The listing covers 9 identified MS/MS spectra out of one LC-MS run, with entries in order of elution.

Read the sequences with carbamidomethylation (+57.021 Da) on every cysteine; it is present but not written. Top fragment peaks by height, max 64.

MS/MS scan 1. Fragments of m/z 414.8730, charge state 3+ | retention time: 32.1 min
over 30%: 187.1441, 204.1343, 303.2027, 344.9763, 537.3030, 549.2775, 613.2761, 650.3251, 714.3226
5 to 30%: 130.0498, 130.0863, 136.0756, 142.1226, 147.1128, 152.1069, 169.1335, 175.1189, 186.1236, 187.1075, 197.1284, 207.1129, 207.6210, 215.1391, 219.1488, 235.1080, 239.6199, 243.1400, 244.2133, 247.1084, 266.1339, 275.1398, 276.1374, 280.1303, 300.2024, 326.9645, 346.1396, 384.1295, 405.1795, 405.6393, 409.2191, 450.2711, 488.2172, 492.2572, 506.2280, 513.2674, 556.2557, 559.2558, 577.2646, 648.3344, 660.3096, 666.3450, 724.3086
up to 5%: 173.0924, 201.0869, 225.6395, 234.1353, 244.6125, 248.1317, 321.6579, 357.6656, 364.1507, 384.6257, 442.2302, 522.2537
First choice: M[Oxidation]KETAESFVGK - near certain
Peaks accounted for: 204.1343 (y2), 303.2027 (y3), 537.3030 (y5), 147.1128 (y1), 450.2711 (y4), 666.3450 (y6), 506.2280 (b4), 577.2646 (b5), 186.1236 (y2-H2O), 648.3344 (y6-H2O), 130.0863 (y1-NH3), 488.2172 (b4-H2O), 152.1069 (y3++), 276.1374 (b2), 346.1396 (ESF-H2O internal), 559.2558 (b5-H2O), 513.2674 (b5-CH4SO), 405.1795 (b3), 280.1303 (b5-H2O++), 187.1075 (y2-NH3), 244.6125 (b4-H2O++), 225.6395 (y4++), 442.2302 (b4-CH4SO), 364.1507 (ESF internal)

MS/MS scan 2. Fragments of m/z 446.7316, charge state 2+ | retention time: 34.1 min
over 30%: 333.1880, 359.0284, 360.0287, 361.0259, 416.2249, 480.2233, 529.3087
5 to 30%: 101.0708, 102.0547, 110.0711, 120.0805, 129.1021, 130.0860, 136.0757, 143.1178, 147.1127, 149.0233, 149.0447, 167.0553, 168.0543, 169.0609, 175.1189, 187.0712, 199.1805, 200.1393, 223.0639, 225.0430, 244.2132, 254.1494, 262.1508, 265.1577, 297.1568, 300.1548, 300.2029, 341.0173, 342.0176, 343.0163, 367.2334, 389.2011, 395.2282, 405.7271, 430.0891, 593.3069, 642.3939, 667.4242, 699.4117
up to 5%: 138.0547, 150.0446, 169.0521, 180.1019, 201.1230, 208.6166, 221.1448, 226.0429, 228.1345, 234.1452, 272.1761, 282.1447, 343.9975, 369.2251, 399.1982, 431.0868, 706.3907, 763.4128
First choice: EGLIM[Oxidation]ASR - near certain
Peaks accounted for: 480.2233 (y4), 416.2249 (y4-CH4SO), 333.1880 (y3), 529.3087 (y5-CH4SO), 593.3069 (y5), 187.0712 (b2), 175.1189 (y1), 297.1568 (y5++), 102.0547 (a1), 169.0609 (b2-H2O), 262.1508 (y2), 395.2282 (b4-H2O), 300.1548 (b3), 265.1577 (y5-CH4SO++), 699.4117 (y7-CH4SO), 642.3939 (y6-CH4SO), 763.4128 (y7), 282.1447 (b3-H2O), 706.3907 (y6)

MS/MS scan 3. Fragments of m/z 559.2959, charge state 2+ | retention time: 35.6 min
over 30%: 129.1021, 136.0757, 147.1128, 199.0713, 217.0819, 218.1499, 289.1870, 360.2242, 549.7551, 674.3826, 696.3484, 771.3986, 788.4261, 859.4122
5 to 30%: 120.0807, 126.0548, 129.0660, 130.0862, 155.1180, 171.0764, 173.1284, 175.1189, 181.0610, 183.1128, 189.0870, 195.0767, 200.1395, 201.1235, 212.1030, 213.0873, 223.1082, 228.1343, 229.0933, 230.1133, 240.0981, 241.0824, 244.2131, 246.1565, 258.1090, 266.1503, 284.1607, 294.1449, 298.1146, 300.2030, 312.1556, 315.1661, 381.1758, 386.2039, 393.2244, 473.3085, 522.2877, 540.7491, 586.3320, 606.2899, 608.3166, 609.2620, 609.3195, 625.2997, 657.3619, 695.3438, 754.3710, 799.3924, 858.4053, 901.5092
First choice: ESINNSIAAAK - near certain
Peaks accounted for: 788.4261 (y8), 360.2242 (y4), 674.3826 (y7), 199.0713 (b2-H2O), 147.1128 (y1), 218.1499 (y2), 289.1870 (y3), 217.0819 (b2), 129.1021 (y1-H2O), 771.3986 (y8-NH3), 200.1395 (y2-H2O), 189.0870 (a2), 473.3085 (y5), 901.5092 (y9), 657.3619 (y7-NH3), 228.1343 (IN internal), 130.0862 (y1-NH3), 312.1556 (b3-H2O), 229.0933 (NN internal), 201.1235 (y2-NH3), 315.1661 (SIN internal), 386.2039 (y8-NH3++)
Probable co-eluting peptide: QEYSSQFAR, 2+, precursor 558.26. Ions: 175.1189 (y1), 246.1565 (y2), 258.1090 (b2), 393.2244 (y3), 608.3166 (y5), 695.3438 (y6), 858.4053 (y7)

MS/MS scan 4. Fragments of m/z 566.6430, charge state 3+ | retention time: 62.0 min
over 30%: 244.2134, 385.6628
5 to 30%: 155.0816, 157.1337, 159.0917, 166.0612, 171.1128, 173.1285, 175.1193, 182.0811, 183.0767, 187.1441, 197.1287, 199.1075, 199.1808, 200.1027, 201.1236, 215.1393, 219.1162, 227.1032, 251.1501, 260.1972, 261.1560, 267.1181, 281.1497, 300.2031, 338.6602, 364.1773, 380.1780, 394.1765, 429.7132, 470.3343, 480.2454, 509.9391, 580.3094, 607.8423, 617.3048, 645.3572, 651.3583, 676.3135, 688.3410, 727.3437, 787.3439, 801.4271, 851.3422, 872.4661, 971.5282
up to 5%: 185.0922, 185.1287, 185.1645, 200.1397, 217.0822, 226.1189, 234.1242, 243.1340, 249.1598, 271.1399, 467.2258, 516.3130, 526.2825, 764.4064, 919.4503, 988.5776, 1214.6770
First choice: LGPESPENEFKPLLK - very likely
Peaks accounted for: 607.8423 (y10++), 509.9391 (y13+++), 651.3583 (y11++), 470.3343 (y4), 187.1441 (y3++), 260.1972 (y2), 171.1128 (b2), 1214.6770 (y10), 764.4064 (y13++), 988.5776 (y8)

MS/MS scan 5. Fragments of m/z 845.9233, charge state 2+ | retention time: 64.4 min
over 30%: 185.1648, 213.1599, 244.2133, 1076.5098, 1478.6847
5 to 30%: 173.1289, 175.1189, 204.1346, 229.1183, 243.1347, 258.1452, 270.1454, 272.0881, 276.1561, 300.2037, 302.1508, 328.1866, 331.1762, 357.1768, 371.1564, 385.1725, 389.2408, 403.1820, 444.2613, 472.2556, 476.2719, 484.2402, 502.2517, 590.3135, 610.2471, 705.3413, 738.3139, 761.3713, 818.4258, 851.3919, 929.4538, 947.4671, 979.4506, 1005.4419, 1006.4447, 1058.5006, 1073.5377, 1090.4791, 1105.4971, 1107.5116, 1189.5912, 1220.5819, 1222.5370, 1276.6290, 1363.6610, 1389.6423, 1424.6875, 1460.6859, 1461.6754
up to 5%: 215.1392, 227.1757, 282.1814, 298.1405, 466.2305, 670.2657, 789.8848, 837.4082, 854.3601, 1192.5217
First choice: VIDSSIEELDNSIEK - near certain
Peaks accounted for: 185.1648 (a2), 1076.5098 (y9), 1478.6847 (y13), 213.1599 (b2), 1189.5912 (y10), 947.4671 (y8), 818.4258 (y7), 705.3413 (y6), 1276.6290 (y11), 1363.6610 (y12), 590.3135 (y5), 328.1866 (b3), 484.2402 (b5-H2O), 1058.5006 (y9-H2O), 476.2719 (y4), 229.1183 (ID internal), 276.1561 (y2), 258.1452 (y2-H2O), 929.4538 (y8-H2O), 243.1347 (IE internal), 502.2517 (b5), 389.2408 (y3), 403.1820 (IDSS internal), 1460.6859 (y13-H2O), 837.4082 (p-NH3++), 215.1392 (IE-CO internal)

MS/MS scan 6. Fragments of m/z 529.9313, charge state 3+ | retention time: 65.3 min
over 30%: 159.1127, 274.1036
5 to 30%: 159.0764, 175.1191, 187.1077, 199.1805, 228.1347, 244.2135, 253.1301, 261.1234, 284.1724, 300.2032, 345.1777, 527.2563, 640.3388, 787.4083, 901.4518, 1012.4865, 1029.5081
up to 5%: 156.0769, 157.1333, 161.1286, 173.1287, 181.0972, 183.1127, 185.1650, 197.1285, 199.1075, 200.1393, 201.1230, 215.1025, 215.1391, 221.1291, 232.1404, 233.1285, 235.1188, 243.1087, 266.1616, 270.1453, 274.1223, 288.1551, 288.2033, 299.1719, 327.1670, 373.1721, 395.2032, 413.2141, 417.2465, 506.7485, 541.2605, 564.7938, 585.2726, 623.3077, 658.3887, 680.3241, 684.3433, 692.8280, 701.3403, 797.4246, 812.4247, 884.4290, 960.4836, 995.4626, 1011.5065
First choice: SVTGDVQNFLNEHK - near certain
Peaks accounted for: 159.1127 (a2), 274.1036 (TGD internal), 187.1077 (b2), 901.4518 (y7), 640.3388 (y5), 1012.4865 (y8-NH3), 787.4083 (y6), 284.1724 (y2), 1029.5081 (y8), 228.1347 (VQ internal), 527.2563 (y4), 159.0764 (TG internal), 345.1777 (b4), 201.1230 (VT internal), 884.4290 (y7-NH3), 200.1393 (VQ-CO internal), 506.7485 (y8-NH3++), 564.7938 (y9++), 243.1087 (QN internal), 701.3403 (y12++), 373.1721 (VTGD internal), 266.1616 (y2-H2O), 183.1127 (VT-H2O internal), 413.2141 (y3), 1011.5065 (y8-H2O), 270.1453 (b3-H2O), 541.2605 (b6-H2O), 623.3077 (y5-NH3), 692.8280 (y12-NH3++), 173.1287 (VT-CO internal), 395.2032 (y3-H2O), 288.1551 (b3), 327.1670 (b4-H2O), 215.1025 (DV internal)

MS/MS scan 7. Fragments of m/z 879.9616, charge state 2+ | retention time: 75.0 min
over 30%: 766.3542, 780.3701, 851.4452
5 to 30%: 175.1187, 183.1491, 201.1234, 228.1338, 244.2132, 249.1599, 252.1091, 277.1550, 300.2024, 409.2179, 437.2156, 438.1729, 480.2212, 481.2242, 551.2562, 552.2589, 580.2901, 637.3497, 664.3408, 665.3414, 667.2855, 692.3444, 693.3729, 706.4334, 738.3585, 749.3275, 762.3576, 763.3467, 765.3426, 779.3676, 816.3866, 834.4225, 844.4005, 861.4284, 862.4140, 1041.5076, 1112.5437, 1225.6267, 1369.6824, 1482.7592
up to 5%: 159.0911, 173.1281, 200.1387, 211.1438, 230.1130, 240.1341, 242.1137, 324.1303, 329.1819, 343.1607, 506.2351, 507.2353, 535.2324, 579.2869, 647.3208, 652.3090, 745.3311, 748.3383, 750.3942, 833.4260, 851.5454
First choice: LYIGSLAYSVTDESLK - very likely
Peaks accounted for: 249.1599 (a2), 277.1550 (b2), 1369.6824 (y13), 1112.5437 (y10), 1041.5076 (y9), 692.3444 (y6), 1482.7592 (y14), 1225.6267 (y11)

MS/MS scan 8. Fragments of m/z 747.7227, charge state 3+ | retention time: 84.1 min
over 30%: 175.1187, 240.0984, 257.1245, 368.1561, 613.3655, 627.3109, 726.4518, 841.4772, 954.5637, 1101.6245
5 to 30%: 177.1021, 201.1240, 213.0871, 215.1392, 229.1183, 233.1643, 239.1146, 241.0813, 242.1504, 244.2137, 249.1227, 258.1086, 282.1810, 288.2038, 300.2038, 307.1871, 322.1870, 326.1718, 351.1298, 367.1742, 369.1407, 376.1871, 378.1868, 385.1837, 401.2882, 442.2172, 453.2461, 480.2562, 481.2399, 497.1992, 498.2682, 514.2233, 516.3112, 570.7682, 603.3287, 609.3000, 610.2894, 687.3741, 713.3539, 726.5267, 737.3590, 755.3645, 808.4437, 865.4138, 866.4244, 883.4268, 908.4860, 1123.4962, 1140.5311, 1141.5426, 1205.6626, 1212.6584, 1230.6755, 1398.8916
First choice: QQQIEQQQEFLDLPDILR - near certain
Peaks accounted for: 841.4772 (y7), 613.3655 (y5), 726.4518 (y6), 368.1561 (b3-NH3), 1101.6245 (y9), 240.0984 (b2-NH3), 954.5637 (y8), 627.3109 (b5), 257.1245 (b2), 175.1187 (y1), 401.2882 (y3), 481.2399 (b4-NH3), 385.1837 (b3), 1230.6755 (y10), 498.2682 (b4), 258.1086 (EQ internal), 480.2562 (b4-H2O), 755.3645 (b6), 307.1871 (y5++), 610.2894 (b5-NH3), 201.1240 (LD-CO internal), 376.1871 (FLD internal), 609.3000 (b5-H2O), 239.1146 (b2-H2O), 737.3590 (b6-H2O), 229.1183 (LD internal), 288.2038 (y2), 1212.6584 (y10-H2O), 242.1504 (QI internal), 213.0871 (PD internal), 883.4268 (b7), 514.2233 (EQQQ internal), 866.4244 (b7-H2O isotope), 516.3112 (y4), 326.1718 (DLP internal), 865.4138 (b7-H2O), 367.1742 (b3-H2O), 1141.5426 (b9 isotope), 1123.4962 (b9-NH3), 1140.5311 (b9)

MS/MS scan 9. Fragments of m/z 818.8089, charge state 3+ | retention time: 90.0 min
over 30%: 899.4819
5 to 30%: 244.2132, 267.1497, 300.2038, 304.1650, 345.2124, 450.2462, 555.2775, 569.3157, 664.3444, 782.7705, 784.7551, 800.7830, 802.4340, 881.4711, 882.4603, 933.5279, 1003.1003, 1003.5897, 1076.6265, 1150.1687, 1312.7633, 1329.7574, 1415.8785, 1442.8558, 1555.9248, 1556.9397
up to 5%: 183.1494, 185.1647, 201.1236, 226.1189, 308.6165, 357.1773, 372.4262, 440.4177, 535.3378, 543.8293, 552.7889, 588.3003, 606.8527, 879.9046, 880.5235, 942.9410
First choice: GVFFNVIRPIVSLIPTINEPTK - very likely
Peaks accounted for: 899.4819 (y8), 345.2124 (y3), 450.2462 (y8++), 1442.8558 (b13), 555.2775 (PTINE internal), 933.5279 (b8), 1556.9397 (b14 isotope), 1329.7574 (b12), 1555.9248 (b14), 304.1650 (b3), 882.4603 (y8-NH3), 1312.7633 (b12-NH3), 802.4340 (y7), 881.4711 (y8-H2O), 664.3444 (b6), 357.1773 (INE internal), 588.3003 (y5), 606.8527 (y11++), 201.1236 (SL internal)

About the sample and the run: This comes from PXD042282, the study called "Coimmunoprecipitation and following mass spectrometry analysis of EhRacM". Sample: Entamoeba histolytica HM-1:IMSS. Experimental condition: strain: HM-1:IMSS; material: trophozoites; genotype: HA-EhRacM overexpression; treatment: DSP crosslinking; medium: BIS medium; extract: anti-HA co-immunoprecipitation eluate. Digest: trypsin. The instrument in this experiment was Orbitrap Fusion Lumos.